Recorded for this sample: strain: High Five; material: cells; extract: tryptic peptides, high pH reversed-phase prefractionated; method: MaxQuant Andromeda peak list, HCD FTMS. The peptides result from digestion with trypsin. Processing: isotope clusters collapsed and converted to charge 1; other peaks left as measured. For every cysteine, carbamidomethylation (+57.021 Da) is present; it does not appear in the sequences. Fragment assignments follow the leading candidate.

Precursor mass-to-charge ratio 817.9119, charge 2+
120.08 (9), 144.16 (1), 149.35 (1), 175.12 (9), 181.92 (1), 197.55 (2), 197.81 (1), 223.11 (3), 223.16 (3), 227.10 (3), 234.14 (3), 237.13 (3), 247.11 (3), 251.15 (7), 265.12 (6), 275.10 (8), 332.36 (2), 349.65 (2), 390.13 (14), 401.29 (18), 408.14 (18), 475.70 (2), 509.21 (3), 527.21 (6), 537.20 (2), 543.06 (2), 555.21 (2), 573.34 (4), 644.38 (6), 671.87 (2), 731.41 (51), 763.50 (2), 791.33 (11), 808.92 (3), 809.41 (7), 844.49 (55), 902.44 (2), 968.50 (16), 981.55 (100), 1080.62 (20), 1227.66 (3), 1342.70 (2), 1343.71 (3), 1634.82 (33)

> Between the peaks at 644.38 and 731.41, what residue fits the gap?
Between the peaks lies a gap of 87.03, matching serine (S), for which the residue mass is 87.03.

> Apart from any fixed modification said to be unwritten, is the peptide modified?
Nope.

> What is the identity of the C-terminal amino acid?
Residue: arginine (R).

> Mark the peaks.
ion	m/z
y1+ +R	175.12
y3+ +LL	401.29
y5+ +GD	573.34
y6+ +A	644.38
y7+ +S	731.41
y8+ +L	844.49
y9+ +H	981.55
y10+ +V	1080.62
y11+ +F	1227.66
y12+ +D	1342.70
y12++	671.87
b3+ +EYD	408.14
b4+ +F	555.21
b6+ +VH	791.33
b2-H2O+	275.10
b3-H2O+	390.13
b4-H2O+	537.20
a2+	265.12
a4+	527.21
precursor-H2O++	808.92
precursor-NH3++	809.41
precursor+	1634.82
HL-CO internal	223.16
VH internal	237.13
HL internal	251.15
F immonium	120.08
y12+ isotope	1343.71

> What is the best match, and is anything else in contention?
EYDFVHLSAGDLLR, firm, 99%

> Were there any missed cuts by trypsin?
Missed cleavages: none.

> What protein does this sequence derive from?
UMP-CMP kinase (LOC118266071, A0A9R0CZW3, Spodoptera frugiperda), residues 41 to 54; it is shared, with other genes numbering 2.

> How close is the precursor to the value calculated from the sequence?
The mass error is -0.5 ppm, as the calculated m/z is 817.9123.